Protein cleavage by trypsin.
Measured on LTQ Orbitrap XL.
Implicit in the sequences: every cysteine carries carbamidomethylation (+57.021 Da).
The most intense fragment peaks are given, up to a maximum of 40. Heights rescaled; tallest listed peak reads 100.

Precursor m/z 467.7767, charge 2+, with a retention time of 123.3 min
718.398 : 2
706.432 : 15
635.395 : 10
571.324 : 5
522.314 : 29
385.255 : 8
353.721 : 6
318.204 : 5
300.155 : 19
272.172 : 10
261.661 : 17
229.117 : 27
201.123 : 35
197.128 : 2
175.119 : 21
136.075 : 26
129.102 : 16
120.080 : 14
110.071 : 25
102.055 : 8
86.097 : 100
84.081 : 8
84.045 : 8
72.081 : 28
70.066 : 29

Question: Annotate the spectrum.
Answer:
m/z 70.066: imm. P
m/z 86.097: imm. L/I
m/z 110.071: imm. H
m/z 175.119: y1+
m/z 201.123: a2+
m/z 229.117: b2+
m/z 261.661: y4++
m/z 272.172: y2+
m/z 300.155: b3+
m/z 318.204: y5++
m/z 353.721: y6++
m/z 385.255: y3+
m/z 522.314: y4+
m/z 635.395: y5+
m/z 706.432: y6+

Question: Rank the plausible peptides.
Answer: DLALHLPR, probability 99%

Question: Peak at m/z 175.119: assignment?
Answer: Peak at m/z 175.119, assigned y1+: the last residue (R), charge 1+.

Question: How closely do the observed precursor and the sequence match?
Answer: The calculated m/z equals 467.7771; accordingly, the error equals -0.8 ppm.

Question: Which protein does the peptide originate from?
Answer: UPF0502 protein PP_2442 (PP_2442, Q88K50), residues 145 to 152.